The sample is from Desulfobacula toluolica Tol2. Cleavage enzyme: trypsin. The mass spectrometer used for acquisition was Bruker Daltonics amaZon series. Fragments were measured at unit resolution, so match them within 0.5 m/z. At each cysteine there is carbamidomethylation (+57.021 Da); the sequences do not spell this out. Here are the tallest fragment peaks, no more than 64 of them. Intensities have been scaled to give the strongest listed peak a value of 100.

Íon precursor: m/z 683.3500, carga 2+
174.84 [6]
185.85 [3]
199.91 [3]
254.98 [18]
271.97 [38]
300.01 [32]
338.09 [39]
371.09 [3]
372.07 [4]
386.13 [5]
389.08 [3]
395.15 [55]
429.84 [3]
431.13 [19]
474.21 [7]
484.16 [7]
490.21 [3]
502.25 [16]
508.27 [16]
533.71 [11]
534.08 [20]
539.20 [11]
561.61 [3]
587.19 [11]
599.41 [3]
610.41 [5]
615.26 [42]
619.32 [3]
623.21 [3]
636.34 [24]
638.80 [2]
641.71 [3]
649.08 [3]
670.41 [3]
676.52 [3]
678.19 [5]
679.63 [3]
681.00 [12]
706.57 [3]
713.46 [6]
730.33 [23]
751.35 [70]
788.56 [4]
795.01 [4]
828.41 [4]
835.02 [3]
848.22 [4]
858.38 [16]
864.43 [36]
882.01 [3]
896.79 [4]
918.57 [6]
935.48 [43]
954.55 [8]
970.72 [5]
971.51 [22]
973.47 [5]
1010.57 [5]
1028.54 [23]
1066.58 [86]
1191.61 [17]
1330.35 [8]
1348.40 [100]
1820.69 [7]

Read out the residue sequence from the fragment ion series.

The precursor sits at m/z 683.3500 with charge 2+, so the neutral mass is 1364.685 Da.

The y-ion series, read from the C-terminus, with a start of 19.018 (water plus a proton):
y2 338.09: +319.07 = a gap, perhaps R + Y
y3 395.15: +57.06 = G
y4 508.27: +113.12 = L/I
y5 636.34: +128.07 = K/Q
y6 751.35: +115.01 = D
y7 864.43: +113.08 = L/I
y8 935.48: +71.05 = A
y9 1066.58: +131.10 = M
How far from the last y ion to MH+? 299.11 = a gap, perhaps L/I + W

b ladder from the N-terminus, baseline proton = 1.007:
b2 300.01: +299.00 = a gap, perhaps L/I + W
b3 431.13: +131.12 = M
b4 502.25: +71.12 = A
b5 615.26: +113.01 = L/I
b6 730.33: +115.07 = D
b7 858.38: +128.05 = K/Q
b8 971.51: +113.13 = L/I
b9 1028.54: +57.03 = G
b10 1191.61: +163.07 = Y
Last b ion to whole peptide (MH+, less water): 156.07 = R

Combined: [gap 299.00]MALD(K/Q)LGYR. These steps give only the mass of each gap. Any L could be I.

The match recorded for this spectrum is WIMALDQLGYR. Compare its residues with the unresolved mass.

- WI: calculated 299.163, observed 299.00
The peptide's calculated mass is 1364.691 Da.

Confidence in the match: strong
Fragment annotation: 338.09 y2, 395.15 y3, 508.27 y4, 636.34 y5, 751.35 y6, 864.43 y7, 935.48 y8, 1066.58 y9, 534.08 y9^2, 300.01 b2, 431.13 b3, 502.25 b4, 615.26 b5, 730.33 b6, 858.38 b7, 971.51 b8, 1028.54 b9, 1191.61 b10, 490.21 y4-H2O, 619.32 y5-NH3, 918.57 y8-NH3, 484.16 b4-H2O, 954.55 b8-NH3, 1010.57 b9-H2O, 271.97 a2, 474.21 a4